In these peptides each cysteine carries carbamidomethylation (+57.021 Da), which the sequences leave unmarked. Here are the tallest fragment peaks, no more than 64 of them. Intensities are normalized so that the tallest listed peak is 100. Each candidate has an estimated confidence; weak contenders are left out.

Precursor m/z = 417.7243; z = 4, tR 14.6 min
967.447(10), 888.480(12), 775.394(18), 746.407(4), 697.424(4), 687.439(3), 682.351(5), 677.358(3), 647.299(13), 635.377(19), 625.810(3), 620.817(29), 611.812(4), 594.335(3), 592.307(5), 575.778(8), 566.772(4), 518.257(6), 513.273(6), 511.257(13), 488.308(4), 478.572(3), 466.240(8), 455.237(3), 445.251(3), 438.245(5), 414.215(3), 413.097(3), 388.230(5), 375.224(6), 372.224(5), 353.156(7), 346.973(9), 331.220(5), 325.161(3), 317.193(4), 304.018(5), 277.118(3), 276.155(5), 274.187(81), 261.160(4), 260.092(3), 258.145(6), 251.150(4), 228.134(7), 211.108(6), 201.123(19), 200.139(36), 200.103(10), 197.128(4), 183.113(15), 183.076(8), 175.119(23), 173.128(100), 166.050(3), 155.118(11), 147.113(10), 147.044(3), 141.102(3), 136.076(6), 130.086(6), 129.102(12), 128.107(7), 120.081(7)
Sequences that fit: {"SLNLGGTHLKEEDVR": "99%"}
Modifications: none | Molecular formula: C70H118N22O25 | Calculated mass: 1666.8638 Da | Precursor error: +2.5 ppm | Explained intensity: 61% | Bond coverage: 11 of 14 | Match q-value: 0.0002 | Measured neutral mass: 1666.868 Da
Annotated peaks: 173.13 (a2), 175.12 (y1), 183.11 (b2-H2O), 200.14 (LN-CO internal), 201.12 (b2), 228.13 (LN internal), 251.15 (HL internal), 258.15 (KE internal), 274.19 (y2), 353.16 (GGTH internal), 414.22 (y11+++), 438.25 (b9-H2O++), 513.27 (y8++), 518.26 (y4), 592.31 (y10++), 611.81 (y11-H2O++), 620.82 (y11++), 647.30 (y5), 677.36 (y12++), 775.39 (y6), 888.48 (y7)

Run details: Species sampled: Homo sapiens. The sample: material: oocyte (single cell); time: metaphase II; treatment: in vivo maturation. Digestion enzyme: trypsin. Spectra from Q Exactive HF, fragmentation method HCD.